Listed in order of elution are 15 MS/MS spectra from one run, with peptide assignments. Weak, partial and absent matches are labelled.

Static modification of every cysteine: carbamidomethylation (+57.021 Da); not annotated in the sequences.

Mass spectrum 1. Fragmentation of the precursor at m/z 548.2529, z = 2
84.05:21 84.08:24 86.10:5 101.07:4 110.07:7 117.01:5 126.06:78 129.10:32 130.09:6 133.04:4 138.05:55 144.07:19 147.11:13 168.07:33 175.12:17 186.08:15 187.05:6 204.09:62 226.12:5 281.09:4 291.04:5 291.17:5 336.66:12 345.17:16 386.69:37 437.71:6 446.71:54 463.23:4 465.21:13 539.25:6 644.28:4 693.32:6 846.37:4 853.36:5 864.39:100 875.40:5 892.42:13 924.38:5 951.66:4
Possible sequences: unassigned

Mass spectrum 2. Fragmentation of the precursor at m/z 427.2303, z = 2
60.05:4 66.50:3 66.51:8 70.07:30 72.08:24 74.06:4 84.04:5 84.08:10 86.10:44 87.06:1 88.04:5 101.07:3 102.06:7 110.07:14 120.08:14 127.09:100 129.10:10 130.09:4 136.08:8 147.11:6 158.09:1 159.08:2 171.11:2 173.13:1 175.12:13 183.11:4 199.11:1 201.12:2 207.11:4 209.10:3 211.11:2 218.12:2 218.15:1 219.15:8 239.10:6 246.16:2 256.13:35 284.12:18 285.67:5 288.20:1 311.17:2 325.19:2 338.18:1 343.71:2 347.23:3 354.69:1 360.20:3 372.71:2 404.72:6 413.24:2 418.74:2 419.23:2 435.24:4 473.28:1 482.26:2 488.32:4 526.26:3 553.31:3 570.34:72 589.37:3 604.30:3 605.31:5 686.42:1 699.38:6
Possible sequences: unidentified

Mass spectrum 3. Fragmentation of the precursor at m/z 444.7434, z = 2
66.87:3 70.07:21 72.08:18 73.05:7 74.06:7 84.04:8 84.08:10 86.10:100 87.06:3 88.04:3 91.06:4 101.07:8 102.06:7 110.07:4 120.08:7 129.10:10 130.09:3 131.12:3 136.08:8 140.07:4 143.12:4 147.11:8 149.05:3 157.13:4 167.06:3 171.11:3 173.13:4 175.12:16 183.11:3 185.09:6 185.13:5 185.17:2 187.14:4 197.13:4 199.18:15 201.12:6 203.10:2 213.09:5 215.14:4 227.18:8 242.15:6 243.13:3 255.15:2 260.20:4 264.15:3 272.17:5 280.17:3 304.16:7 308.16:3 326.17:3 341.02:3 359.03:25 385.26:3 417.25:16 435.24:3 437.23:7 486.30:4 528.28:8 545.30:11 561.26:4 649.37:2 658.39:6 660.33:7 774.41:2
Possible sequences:
  ETLQLER (confidence 0.90)
Mods: none | Species: Giardia intestinalis
Labelled peaks:
imm(T)	74.06
imm(E-H2O)	84.04
imm(L/I)	86.10
imm(Q)	101.07
a1+	102.06
y1+	175.12
a2+	203.10
b2-H2O+	213.09
y4-H2O++	264.15
y2+	304.16
b3-H2O+	326.17
y3+	417.25
y4-NH3+	528.28
y4+	545.30
y5+	658.39

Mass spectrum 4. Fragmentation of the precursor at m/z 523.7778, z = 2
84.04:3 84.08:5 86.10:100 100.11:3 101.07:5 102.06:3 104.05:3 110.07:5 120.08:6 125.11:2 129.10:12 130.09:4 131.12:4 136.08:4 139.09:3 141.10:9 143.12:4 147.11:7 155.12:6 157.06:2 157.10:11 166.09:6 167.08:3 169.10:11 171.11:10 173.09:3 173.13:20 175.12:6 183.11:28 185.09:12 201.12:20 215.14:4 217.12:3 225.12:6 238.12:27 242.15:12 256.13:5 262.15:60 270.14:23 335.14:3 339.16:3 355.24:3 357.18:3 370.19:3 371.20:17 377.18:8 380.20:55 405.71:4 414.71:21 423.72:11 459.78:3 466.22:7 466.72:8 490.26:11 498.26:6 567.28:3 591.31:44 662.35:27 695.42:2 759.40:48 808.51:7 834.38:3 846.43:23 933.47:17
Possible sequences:
  LTDQVSQQK (confidence 0.40)
Labelled peaks:
imm(Q-NH3)	84.04
imm(K-NH3)	84.08
imm(L/I)	86.10
imm(Q)	101.07
y1-H2O+	129.10
y1-NH3+	130.09
y1+	147.11
b2+	215.14
y4+	490.26
y8+	933.47

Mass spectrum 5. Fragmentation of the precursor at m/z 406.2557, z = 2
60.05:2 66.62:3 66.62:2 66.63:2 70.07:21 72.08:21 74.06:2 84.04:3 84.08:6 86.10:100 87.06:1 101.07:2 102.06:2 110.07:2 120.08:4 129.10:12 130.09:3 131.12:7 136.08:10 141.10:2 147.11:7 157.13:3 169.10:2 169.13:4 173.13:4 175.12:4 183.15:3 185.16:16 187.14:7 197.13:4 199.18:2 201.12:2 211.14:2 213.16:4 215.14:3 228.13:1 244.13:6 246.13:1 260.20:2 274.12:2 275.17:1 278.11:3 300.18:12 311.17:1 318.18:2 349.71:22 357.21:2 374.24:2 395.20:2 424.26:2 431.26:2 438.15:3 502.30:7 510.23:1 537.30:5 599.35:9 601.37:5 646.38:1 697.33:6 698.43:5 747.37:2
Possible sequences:
  LPVNLQK (confidence 0.90)
Mods: none | Species: Giardia intestinalis
Labelled peaks:
imm(P)	70.07
imm(V)	72.08
imm(Q-NH3)	84.04
imm(K-NH3)	84.08
imm(L/I)	86.10
imm(N)	87.06
imm(Q)	101.07
y1-H2O+	129.10
y1-NH3+	130.09
y1+	147.11
internal PV-CO	169.13
a2+	183.15
internal PV	197.13
b2+	211.14
internal NL	228.13
y2+	275.17
internal PVN	311.17
y6++	349.71
b4+	424.26
y4+	502.30
y5+	601.37

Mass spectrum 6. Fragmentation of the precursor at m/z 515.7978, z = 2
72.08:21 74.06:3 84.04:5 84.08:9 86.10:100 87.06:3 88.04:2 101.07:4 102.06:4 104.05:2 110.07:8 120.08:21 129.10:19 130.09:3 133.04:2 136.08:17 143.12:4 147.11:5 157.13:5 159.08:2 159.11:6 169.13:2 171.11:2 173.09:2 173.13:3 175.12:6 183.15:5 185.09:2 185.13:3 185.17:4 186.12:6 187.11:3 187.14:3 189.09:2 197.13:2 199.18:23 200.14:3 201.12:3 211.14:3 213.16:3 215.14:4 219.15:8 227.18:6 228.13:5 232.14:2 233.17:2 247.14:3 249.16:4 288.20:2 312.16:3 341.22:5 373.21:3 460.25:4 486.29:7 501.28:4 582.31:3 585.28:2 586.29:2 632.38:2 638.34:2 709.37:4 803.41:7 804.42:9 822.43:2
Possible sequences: no reliable match

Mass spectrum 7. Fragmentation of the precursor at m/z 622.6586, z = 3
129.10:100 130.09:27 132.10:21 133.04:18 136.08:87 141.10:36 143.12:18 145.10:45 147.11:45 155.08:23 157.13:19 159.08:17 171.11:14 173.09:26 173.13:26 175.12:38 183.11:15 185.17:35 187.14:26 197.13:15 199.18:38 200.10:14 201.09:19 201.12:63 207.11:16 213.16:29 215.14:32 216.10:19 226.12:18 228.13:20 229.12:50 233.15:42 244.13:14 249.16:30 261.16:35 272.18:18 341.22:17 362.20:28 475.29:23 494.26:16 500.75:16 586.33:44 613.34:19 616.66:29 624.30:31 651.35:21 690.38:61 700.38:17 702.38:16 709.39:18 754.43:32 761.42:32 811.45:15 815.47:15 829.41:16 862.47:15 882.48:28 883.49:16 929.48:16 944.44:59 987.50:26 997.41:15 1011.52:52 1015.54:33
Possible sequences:
  QAILKGDYDTASQLTNK (confidence 0.99)
Mods: none | Species: Giardia intestinalis
Labelled peaks:
y1-H2O+	129.10
y1-NH3+	130.09
imm(Y)	136.08
y1+	147.11
y3-NH3++	173.09
b2+	200.10
y2-NH3+	244.13
y2+	261.16
y3+	362.20
y4+	475.29
p-H2O+++	616.66
y6+	690.38
b7-NH3+	709.39
y7+	761.42
y8+	862.47

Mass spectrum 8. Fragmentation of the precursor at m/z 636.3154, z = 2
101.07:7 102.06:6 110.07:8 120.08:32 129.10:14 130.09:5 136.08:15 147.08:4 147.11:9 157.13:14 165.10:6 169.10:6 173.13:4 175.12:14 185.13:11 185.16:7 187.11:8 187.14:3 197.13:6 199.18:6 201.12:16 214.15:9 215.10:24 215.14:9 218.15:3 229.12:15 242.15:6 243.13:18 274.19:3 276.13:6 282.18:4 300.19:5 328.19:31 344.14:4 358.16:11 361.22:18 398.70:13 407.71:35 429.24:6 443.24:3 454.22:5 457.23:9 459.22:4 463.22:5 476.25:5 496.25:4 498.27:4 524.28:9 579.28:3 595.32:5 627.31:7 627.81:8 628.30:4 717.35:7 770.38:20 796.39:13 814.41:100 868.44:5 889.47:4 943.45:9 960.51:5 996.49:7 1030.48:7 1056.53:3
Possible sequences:
  FQQCIVSSFR (confidence 0.70)
Labelled peaks:
imm(Q)	101.07
imm(F)	120.08
y1+	175.12
b2+	276.13
y4+	496.25
y5+	595.32
p-H2O++	627.31
p-NH3++	627.81
y7+	868.44
y8+	996.49

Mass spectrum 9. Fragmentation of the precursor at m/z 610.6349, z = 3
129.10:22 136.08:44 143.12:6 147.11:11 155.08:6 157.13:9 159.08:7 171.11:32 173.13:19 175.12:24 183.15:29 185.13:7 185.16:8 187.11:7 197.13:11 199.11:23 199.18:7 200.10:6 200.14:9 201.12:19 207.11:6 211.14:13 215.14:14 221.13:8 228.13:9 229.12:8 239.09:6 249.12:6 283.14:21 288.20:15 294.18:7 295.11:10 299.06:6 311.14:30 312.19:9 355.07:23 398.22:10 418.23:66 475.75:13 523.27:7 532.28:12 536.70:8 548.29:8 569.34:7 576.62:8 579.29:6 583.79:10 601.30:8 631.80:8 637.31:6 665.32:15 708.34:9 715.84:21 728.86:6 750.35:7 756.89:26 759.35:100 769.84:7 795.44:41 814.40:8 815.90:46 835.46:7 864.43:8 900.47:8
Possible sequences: not identified

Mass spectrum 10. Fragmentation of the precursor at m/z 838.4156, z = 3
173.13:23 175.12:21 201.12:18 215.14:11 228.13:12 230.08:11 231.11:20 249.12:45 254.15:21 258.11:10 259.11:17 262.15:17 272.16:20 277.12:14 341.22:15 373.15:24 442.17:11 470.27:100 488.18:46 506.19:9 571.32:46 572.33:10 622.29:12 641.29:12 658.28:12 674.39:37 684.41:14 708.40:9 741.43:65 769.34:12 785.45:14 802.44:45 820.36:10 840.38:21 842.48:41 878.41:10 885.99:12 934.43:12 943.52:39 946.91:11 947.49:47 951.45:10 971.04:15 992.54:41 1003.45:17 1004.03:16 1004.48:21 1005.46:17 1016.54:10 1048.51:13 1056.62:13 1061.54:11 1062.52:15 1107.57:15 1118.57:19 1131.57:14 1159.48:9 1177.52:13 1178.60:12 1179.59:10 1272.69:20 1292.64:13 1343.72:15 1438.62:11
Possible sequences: unknown

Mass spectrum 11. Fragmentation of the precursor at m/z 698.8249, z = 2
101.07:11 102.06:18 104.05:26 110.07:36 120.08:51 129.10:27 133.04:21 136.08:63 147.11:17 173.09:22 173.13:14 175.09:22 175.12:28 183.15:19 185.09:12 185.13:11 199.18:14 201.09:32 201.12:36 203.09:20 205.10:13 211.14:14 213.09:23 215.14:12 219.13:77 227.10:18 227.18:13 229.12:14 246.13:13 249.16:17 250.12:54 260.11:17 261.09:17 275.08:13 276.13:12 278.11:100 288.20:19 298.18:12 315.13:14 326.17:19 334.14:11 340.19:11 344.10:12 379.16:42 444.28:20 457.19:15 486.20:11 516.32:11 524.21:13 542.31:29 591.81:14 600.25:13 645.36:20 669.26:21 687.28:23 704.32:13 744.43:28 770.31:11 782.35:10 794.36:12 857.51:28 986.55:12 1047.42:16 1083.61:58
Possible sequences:
  NYTPDICNSILS (confidence 0.70)
Labelled peaks:
imm(C(cam))	133.04
imm(Y)	136.08
y2-H2O+	201.12
y2+	219.13
a2+	250.12
b2-H2O+	260.11
b2-NH3+	261.09
b2+	278.11
internal PDI	326.17
b3+	379.16
internal PDIC	486.20
internal PDICN	600.25
internal PDICNS	687.28
b6+	704.32
b9-H2O+	1047.42

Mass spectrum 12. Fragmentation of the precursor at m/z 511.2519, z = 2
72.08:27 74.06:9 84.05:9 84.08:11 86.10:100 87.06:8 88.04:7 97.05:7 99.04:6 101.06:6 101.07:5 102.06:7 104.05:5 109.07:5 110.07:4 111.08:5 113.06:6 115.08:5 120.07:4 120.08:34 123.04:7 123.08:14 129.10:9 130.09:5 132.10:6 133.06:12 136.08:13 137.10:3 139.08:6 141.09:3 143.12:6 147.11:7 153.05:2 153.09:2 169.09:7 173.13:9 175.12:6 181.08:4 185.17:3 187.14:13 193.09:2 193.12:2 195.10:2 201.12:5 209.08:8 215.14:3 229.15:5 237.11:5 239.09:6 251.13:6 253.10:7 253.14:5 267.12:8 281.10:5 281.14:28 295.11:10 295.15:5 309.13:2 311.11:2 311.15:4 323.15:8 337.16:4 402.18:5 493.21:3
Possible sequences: no confident match

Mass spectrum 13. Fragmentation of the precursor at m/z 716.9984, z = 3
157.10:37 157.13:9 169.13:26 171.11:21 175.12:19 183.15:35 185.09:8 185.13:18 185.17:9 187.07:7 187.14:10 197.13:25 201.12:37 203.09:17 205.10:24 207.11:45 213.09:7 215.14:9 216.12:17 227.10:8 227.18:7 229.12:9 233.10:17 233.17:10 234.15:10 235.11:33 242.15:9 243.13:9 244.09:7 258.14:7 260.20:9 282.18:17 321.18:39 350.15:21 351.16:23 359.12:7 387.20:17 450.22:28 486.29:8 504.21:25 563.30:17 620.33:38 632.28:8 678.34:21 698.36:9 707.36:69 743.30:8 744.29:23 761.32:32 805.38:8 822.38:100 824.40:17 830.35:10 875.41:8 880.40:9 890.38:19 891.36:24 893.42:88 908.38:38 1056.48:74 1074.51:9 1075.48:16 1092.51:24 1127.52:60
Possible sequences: unknown

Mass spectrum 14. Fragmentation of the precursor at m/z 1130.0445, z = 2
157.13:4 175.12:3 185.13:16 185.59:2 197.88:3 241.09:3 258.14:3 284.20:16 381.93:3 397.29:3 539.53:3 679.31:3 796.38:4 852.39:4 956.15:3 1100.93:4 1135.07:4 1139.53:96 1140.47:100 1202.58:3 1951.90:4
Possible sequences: unknown

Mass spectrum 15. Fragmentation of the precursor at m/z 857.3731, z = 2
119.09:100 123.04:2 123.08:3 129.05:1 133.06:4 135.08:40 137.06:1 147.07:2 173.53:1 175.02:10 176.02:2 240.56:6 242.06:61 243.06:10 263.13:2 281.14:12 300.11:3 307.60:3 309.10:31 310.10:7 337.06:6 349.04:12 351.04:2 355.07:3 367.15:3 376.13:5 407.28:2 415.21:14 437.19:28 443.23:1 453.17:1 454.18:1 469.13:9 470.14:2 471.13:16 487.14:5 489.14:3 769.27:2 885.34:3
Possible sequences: none found

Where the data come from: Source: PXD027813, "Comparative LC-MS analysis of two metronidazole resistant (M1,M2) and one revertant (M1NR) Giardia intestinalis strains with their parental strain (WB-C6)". Organism: Giardia lamblia ATCC 50803. Recorded for this sample: material: trophozoite cells; medium: TYI-S-33; strain: WB-C6; genotype: parental, metronidazole sensitive. Digest: trypsin. Which instrument and fragmentation? Q Exactive Plus and HCD.